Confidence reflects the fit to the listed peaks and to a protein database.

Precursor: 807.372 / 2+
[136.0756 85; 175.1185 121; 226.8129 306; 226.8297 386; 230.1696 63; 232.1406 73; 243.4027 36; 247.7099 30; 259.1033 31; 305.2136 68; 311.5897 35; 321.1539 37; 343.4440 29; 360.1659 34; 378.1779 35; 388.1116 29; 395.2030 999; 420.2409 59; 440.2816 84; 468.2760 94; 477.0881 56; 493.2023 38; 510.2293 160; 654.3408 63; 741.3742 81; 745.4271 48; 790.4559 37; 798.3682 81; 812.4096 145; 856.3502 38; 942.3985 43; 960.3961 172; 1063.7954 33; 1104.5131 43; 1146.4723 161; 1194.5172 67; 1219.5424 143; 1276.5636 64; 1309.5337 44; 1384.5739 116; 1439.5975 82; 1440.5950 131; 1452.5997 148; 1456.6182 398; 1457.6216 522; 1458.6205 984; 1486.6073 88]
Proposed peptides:
  (tmtpro)-YGESAYEDGYR, probability 0.99
Formula: C65[13C]7H101N15[15N]2O25 | Calculated monoisotopic mass: 1612.7330 Da | Share of listed intensity explained: 42% | Backbone bonds with an ion: 8 of 10 | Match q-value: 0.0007 | Order not shown by the fragments: G2-E3, Y6-E7
Matched peaks:
y(1) +R 175.1185
y(3) +GY 395.2030
y(4) +D 510.2293
y(8) 960.3961
y(10) +GE 1146.4723
b(1) +(tmtpro)-Y 468.2760
b(3) +GE 654.3408
b(4) +S 741.3742
b(5) +A 812.4096
b(7) +YE 1104.5131
b(8) +D 1219.5424
b(9) +G 1276.5636
y(2)-NH3 321.1539
y(3)-NH3 378.1779
y(4)-NH3 493.2023
y(7)-NH3 856.3502
y(8)-H2O 942.3985
a(1) 440.2816
parent-H2O(2+) 798.3682
Imm-Y 136.0756
cleaved tag 305.2136

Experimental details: Digestion was done with trypsin. Instrument = Orbitrap Fusion Lumos.